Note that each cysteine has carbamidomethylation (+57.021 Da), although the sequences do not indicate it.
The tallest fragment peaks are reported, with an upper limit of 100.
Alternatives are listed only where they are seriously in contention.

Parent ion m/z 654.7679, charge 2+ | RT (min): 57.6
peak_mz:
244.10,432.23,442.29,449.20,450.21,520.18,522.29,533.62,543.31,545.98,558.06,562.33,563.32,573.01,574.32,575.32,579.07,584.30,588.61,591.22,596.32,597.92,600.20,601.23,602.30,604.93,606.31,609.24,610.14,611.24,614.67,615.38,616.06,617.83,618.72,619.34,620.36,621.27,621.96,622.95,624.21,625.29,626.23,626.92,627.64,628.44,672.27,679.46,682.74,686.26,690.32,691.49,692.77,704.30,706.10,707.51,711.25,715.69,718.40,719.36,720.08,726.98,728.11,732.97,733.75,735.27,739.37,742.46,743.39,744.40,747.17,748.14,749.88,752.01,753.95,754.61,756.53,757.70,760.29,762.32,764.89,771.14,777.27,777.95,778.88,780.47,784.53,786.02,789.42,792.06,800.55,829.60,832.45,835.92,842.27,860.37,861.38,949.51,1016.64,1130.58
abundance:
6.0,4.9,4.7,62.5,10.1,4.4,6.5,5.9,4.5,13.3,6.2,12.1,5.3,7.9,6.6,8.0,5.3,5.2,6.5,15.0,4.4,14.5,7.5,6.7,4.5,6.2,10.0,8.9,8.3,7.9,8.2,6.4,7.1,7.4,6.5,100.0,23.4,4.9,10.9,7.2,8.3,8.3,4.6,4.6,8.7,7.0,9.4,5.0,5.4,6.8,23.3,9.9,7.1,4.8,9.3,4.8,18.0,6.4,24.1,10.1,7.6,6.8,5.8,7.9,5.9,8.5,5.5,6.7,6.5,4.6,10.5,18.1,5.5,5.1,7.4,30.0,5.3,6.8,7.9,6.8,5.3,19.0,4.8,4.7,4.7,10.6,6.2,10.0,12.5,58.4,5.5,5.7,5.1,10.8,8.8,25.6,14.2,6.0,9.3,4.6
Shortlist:
* DDECAVGIRNC, 0.99
Elemental formula: C49H81N17O21S2; Calculated mass: 1307.5234 Da; Precursor mass error: -1.7 ppm; Explained intensity: 38%; Bonds covered: 7 of 10; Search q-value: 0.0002; Protein: Elongation factor 2 (eft201, O14460); Neutral mass: 1307.521 Da; Order taken from the database: D1-E3, R9-N10
Fragment annotation: y3 449.20 | y4 562.33 | y5 619.34 | y6 718.40 | y7 789.42 | y8 949.51 | b4 520.18 | b5 591.22 | b6 690.32 | b7 747.17 | b8 860.37 | b10 1130.58 | y3-NH3 432.23 | b6-H2O 672.27 | b8-H2O 842.27 | y3 M+1 450.21 | y4 M+1 563.32 | y5 M+1 620.36 | b6 M+1 691.49 | y6 M+1 719.36 | b8 M+1 861.38

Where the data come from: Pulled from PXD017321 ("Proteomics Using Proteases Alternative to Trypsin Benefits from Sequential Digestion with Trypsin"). Material from Schizosaccharomyces pombe OY26 was analysed. Conditions of this sample: strain: oy26; material: whole cell lysate; extract: in-gel digest with AspN. Digested with Asp-N. Acquisition details: instrument LTQ Orbitrap Elite, fragmentation CID. Fragments were measured at unit resolution, so match them within 0.5 m/z.